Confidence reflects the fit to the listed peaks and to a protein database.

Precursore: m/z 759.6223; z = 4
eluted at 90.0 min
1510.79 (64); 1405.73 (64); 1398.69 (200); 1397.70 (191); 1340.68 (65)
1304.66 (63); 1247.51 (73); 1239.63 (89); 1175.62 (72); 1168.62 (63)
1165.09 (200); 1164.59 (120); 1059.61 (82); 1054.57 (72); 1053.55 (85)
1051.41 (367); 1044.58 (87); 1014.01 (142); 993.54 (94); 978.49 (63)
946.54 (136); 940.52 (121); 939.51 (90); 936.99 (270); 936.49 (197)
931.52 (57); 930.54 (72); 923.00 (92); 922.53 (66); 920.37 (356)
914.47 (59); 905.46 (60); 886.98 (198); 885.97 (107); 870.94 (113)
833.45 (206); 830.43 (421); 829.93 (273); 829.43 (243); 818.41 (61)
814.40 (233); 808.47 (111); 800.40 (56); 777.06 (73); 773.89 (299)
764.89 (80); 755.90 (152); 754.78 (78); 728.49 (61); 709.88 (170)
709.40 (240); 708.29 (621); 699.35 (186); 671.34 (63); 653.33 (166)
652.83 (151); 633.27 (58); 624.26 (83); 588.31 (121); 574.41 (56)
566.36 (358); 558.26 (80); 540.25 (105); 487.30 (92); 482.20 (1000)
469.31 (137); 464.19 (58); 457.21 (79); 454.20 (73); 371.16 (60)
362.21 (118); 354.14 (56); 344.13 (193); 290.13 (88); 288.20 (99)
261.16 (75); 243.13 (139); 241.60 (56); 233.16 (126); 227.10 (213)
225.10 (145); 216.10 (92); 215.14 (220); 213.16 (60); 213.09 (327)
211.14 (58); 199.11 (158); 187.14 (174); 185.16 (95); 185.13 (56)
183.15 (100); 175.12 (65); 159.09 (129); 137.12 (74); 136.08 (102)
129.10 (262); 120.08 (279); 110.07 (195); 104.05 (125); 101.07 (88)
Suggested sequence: HSEQPEPDMITIFIGTWNMGNAPPPKK
Confidence: 99%
Could also be: none
Modifications: none | Molecular formula: C136H207N35O40S2 | Theoretical neutral mass: 3034.4681 Da | Error: -2.6 ppm | Cleavages seen: 19 of 26 | Protein: Phosphatidylinositol 3,4,5-trisphosphate 5-phosphatase 1 (INPP5D, Q92835) | Organism: Homo sapiens | Residues whose order the peaks leave open: H1-S2, P7-D8, G20-A22, P24-K27
Interpreted peaks:
y4: 469.31
y5: 566.36
y8: 808.47
y9: 939.51
y10: 1053.55
y11: 1239.63
y12: 1340.68
y13: 1397.70
y13++: 699.35
y14: 1510.79
y14++: 755.90
y15++: 829.43
y16++: 885.97
y17++: 936.49
y21++: 1164.59
y24++++: 671.34
b2: 225.10
b4: 482.20
b4++: 241.60
b5++: 290.13
b6: 708.29
b8: 920.37
b9: 1051.41
b11++: 633.27
y1-H2O: 129.10
b4-H2O: 464.19
b11-H2O++: 624.26
a4: 454.20
internal-IT-CO: 187.14
internal-PE-CO: 199.11
internal-PD: 213.09
internal-IT: 215.14
internal-PE: 227.10
internal-IF-CO: 233.16
internal-IF: 261.16
internal-PDM: 344.13
internal-TIF: 362.21
internal-PDMI: 457.21
internal-PDMIT: 558.26
imm Q: 101.07
imm M: 104.05
imm H: 110.07
imm F: 120.08
imm W: 159.09
y15++ M+1: 829.93
y15++ M+2: 830.43
y17++ M+1: 936.99
y21++ M+1: 1165.09
y13 M+1: 1398.69
Likely interfering peptide: IVKPNGEKPDEFESGISQALLELEMNSDLKAQLR (5+, m/z 760.60): y1 175.12, b2 213.16, y2 288.20, y4 487.30, y8 930.54, y9 1044.58, y10 1175.62, y11 1304.66

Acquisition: Derived from Homo sapiens. Sample details: extract: whole proteome; method: triplex SILAC (light/medium/heavy), basic reversed-phase fractionation, Q Exactive; silac mix: light lenalidomide 1 uM, medium lenalidomide 10 uM, heavy DMSO; fraction: 10. The proteins were cleaved with trypsin. Precursors were fragmented using HCD.